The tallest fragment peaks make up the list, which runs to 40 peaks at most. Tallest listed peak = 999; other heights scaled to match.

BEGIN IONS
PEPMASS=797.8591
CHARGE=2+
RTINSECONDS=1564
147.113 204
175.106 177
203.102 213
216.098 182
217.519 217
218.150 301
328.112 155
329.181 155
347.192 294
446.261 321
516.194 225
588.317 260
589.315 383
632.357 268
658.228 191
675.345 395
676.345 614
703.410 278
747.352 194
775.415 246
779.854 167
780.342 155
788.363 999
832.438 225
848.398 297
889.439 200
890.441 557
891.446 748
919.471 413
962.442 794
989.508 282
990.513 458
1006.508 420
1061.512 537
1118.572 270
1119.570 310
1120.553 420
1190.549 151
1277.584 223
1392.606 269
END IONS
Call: TTDSEVNTDQDIEK
How sure: 99%
Chemical formula: C63H103N17O31
Calculated mass: 1593.7006 Da
Precursor mass error: +1.9 ppm
Matched intensity: 25%
Cleavages seen: 8 of 13
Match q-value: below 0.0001
From protein: Ring finger protein 214 (RNF214, A0AAA9TSF9)
Protein positions: 258-271
Protein's organism: Bos taurus
Measured neutral mass: 1593.704 Da
Order not fixed by the main ion series: D9-E13
Ion assignments: 147.113 (y1) | 747.352 (y6) | 848.398 (y7) | 962.442 (y8) | 1061.512 (y9) | 1190.549 (y10) | 1277.584 (y11) | 1392.606 (y12) | 203.102 (b2) | 516.194 (b5-18) | 175.106 (a2)

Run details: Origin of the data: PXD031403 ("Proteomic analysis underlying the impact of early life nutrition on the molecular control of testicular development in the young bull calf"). Origin (species): Bos taurus. enzyme=trypsin. Precursors were fragmented using HCD; instrument: Q Exactive.